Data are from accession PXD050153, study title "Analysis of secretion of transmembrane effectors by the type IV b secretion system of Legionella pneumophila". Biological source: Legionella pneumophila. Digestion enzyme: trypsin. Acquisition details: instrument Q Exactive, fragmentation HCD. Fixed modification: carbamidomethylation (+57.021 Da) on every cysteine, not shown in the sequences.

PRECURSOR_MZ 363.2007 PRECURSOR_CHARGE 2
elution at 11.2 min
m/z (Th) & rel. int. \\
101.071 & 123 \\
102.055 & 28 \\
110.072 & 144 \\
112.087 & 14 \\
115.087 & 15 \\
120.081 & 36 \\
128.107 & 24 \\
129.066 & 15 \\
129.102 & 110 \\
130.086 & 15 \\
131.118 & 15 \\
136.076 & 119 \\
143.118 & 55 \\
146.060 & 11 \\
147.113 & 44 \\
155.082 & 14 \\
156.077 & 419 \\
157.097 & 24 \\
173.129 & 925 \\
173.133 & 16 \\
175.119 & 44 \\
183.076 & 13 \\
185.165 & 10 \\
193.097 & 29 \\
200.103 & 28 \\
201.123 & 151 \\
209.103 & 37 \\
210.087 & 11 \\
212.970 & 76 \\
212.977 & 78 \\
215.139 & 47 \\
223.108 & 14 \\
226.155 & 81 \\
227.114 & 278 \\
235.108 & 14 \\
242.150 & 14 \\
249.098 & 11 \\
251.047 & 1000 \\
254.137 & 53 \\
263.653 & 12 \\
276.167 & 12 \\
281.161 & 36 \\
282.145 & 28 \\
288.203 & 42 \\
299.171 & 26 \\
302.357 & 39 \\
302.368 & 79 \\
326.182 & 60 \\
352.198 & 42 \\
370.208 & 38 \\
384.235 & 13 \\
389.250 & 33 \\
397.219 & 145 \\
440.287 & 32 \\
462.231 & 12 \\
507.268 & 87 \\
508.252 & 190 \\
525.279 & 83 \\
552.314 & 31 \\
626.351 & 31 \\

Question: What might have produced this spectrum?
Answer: SLQAVAH
Estimated confidence: 99%

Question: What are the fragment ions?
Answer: 173.129 a2 | 156.077 y1 | 227.114 y2 | 508.252 y5-NH3 | 201.123 b2 | 397.219 y4 | 110.072 imm(H) | 101.071 imm(Q) | 525.279 y5 | 326.182 y3 | 370.208 int. QAVA | 209.103 y2-H2O | 552.314 b6-H2O | 200.103 int. QA | 299.171 int. QAV | 242.150 int. LQ

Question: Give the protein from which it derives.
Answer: Do family serine endopeptidase (JBJ86_02010, A0AAN5PFR8), residues 438 to 444 (other genes whose proteins hold it: 2).

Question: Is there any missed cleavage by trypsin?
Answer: The peptide contains none.

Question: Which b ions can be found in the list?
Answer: b2.